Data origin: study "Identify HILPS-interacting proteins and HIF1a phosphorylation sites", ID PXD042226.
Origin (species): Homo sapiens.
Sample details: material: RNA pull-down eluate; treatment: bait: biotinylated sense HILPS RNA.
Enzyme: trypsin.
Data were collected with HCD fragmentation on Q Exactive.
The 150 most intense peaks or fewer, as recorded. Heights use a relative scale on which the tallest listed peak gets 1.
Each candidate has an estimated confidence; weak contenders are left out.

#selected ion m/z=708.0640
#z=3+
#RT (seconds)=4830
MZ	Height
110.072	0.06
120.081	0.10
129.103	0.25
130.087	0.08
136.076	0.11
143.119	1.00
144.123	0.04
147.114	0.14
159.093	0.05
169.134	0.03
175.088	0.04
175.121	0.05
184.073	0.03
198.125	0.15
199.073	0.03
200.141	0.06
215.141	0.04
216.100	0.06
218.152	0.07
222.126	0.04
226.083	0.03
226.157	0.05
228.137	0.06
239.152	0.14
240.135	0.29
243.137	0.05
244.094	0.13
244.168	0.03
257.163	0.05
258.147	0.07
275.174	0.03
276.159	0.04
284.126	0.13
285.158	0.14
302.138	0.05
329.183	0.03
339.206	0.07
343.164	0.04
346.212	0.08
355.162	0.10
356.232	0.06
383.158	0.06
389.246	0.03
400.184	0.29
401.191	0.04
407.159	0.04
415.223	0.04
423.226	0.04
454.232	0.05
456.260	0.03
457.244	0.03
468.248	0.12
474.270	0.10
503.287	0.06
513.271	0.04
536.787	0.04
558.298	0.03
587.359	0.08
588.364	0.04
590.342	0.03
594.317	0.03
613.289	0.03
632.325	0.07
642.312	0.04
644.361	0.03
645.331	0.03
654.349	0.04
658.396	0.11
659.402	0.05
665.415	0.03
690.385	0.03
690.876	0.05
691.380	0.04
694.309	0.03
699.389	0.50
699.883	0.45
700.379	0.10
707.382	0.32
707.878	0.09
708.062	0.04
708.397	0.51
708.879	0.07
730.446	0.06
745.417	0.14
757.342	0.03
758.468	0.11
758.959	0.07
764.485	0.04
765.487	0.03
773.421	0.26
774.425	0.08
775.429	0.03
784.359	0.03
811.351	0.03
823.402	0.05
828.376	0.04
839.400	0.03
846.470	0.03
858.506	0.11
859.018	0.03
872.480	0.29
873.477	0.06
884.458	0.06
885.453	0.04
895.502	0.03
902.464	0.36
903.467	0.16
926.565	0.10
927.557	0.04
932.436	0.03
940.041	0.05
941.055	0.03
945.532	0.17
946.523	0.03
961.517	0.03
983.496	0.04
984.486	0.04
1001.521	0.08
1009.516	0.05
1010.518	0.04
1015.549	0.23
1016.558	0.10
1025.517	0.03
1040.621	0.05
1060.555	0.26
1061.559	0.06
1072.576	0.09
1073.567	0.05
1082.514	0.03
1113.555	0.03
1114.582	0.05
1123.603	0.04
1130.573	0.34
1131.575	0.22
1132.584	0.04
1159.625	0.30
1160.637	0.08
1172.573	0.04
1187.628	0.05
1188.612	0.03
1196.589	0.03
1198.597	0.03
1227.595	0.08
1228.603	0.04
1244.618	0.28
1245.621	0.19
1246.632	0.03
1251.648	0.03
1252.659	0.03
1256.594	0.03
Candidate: NEYSIPKHINPVAASLIQK (prob. 0.90)
Mods: none | Bonds covered: 8 of 18 | Source protein: Serine/threonine-protein kinase PLK1 (PLK1, P53350) | Organism: Homo sapiens | Measured neutral mass: 2121.170 Da | Residues the ladder does not order: N1-E2, S4-I5, P6-I9, P11-V12, A13-I17
Ions assigned:
* 147.114 = y1
* 275.174 = y2
* 730.446 = y7
* 926.565 = y9
* 1040.621 = y10
* 758.468 = y14 2+
* 858.506 = y16 2+
* 940.041 = y17 2+
* 244.094 = b2
* 407.159 = b3
* 1196.589 = b10
* 129.103 = y1-H2O
* 130.087 = y1-NH3
* 257.163 = y2-H2O
* 258.147 = y2-NH3
* 226.083 = b2-H2O
* 216.100 = a2
* 708.062 = precursor 3+
* 110.072 = imm. H
* 136.076 = imm. Y